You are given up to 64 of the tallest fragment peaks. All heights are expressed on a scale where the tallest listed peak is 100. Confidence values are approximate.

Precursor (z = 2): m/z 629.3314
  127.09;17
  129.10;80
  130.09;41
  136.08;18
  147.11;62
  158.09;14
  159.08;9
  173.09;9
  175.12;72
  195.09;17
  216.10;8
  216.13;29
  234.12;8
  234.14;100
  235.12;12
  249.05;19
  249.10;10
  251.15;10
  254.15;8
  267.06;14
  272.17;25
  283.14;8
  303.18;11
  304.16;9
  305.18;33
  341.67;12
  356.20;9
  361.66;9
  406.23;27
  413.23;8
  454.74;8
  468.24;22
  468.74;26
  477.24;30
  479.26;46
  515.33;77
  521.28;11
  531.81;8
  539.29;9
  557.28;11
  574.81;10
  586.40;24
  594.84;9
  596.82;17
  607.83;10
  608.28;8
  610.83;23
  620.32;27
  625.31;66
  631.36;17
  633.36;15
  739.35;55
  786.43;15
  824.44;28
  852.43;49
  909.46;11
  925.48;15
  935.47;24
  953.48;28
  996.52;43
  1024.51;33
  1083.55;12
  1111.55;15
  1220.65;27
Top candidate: RAQGPDGGLTASK
Estimated confidence: very strong, 99%
Mods: none
Molecular formula: C51H88N18O19
Mass error: +0.7 ppm
Matched intensity: 60%
Cleavages seen: 9 of 12
Taxon: Salpingoeca rosetta
Observed mass: 1256.648 Da
Annotation: y1-18 at 129.10; y1-17 at 130.09; y1 at 147.11; int. AS at 159.08; int. TA at 173.09; y2-18 at 216.13; y2 at 234.14; y3 at 305.18; b7^2+ at 341.67; b3 at 356.20; b8-17^2+ at 361.66; y4 at 406.23; b4 at 413.23; b10-18^2+ at 468.24; b10-18^2+ isotope at 468.74; b10^2+ at 477.24; b6-17 at 608.28; p-18^2+ at 620.32; b6 at 625.31; y7 at 633.36; b8 at 739.35; a9 at 824.44; b9 at 852.43; a10 at 925.48; b10-18 at 935.47; b10 at 953.48; a11 at 996.52; b11 at 1024.51; y12-18 at 1083.55; b12 at 1111.55

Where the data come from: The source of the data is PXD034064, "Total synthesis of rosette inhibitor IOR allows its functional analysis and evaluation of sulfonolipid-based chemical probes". enzyme=trypsin.